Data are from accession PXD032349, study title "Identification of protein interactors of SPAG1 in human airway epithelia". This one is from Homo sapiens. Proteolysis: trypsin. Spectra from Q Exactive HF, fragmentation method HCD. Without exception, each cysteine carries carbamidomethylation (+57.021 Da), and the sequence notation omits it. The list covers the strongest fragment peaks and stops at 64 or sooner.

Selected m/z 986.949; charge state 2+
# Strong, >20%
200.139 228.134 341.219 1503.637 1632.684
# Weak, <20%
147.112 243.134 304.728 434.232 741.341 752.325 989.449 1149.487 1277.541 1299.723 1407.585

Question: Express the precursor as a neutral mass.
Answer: A neutral mass of 1971.883 Da follows from (m/z − 1.00728) × 2.

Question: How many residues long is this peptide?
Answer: Residue count: 16.

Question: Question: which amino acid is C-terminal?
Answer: Arginine, R.

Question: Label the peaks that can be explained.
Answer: 434.23 -> y4+ | 741.34 -> y6+ | 989.45 -> y8+ | 1149.49 -> y9+ | 1277.54 -> y10+ | 1503.64 -> y12+ | 752.33 -> y12++ | 1632.68 -> y13+ | 228.13 -> b2+ | 341.22 -> b3+ | 200.14 -> a2+ | 243.13 -> internal-IE

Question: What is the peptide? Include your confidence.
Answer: NLIEPEQCTFCFTASR
ID confidence: confident, 99%